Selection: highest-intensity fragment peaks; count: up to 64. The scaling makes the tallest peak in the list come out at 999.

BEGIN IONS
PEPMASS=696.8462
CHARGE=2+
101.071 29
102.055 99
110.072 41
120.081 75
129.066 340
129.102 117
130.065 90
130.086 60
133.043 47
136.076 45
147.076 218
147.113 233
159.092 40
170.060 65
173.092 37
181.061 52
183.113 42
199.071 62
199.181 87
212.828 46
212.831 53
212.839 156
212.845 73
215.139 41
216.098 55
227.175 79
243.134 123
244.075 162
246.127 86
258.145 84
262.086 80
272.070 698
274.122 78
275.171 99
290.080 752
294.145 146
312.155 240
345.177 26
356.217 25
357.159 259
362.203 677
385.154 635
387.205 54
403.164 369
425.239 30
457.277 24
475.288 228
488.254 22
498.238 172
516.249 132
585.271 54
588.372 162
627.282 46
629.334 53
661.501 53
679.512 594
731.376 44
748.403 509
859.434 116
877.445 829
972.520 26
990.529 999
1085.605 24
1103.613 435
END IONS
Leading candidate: EC[+57.0215]ILEC[+57.0215]LLSQK
Confidence: high, 99%
Modified residues: carbamidomethylation on C2 and carbamidomethylation on C6
Molecular formula: C58H101N15O20S2
Calculated mass: 1391.6789 Da
Observed mass: 1391.678 Da
Order not shown by the fragments: E1-C2
Labelled peaks: 990.53 [y8], 877.45 [y7], 290.08 [b2], 272.07 [b2-H2O], 362.20 [y3], 385.15 [b3-H2O], 748.40 [y6], 1103.61 [y9], 403.16 [b3], 147.11 [y1], 475.29 [y4], 498.24 [b4-H2O], 588.37 [y5], 516.25 [b4], 243.13 [internal LE], 129.10 [y1-H2O], 859.43 [y7-H2O], 102.06 [a1], 275.17 [y2], 199.18 [internal IL-CO], 246.13 [internal C[+57.0215]I-CO], 258.15 [y2-NH3], 262.09 [a2], 227.18 [internal IL], 274.12 [internal C[+57.0215]I], 130.09 [y1-NH3], 216.10 [internal SQ], 387.21 [internal C[+57.0215]IL], 133.04 [immonium C(cam)], 627.28 [b5-H2O], 731.38 [y6-NH3], 215.14 [internal LE-CO], 101.07 [immonium Q], 345.18 [y3-NH3], 972.52 [y8-H2O], 356.22 [internal ILE], 457.28 [y4-H2O], 1085.61 [y9-H2O], 488.25 [a4]

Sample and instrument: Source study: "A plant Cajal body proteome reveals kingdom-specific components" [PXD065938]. The origin of the sample is Nicotiana benthamiana. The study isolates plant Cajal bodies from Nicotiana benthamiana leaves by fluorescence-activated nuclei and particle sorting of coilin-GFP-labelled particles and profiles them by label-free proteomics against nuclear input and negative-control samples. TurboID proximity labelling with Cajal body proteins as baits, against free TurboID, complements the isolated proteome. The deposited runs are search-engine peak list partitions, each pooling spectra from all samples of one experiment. Sample details: material: leaf; extract: streptavidin-enriched biotinylated proteins; treatment: biotin labelling; method: Q Exactive HF, top7; pooled peak list. The peptides result from digestion with trypsin. Where isotope peaks gave a fragment's charge, it was converted to its singly charged m/z.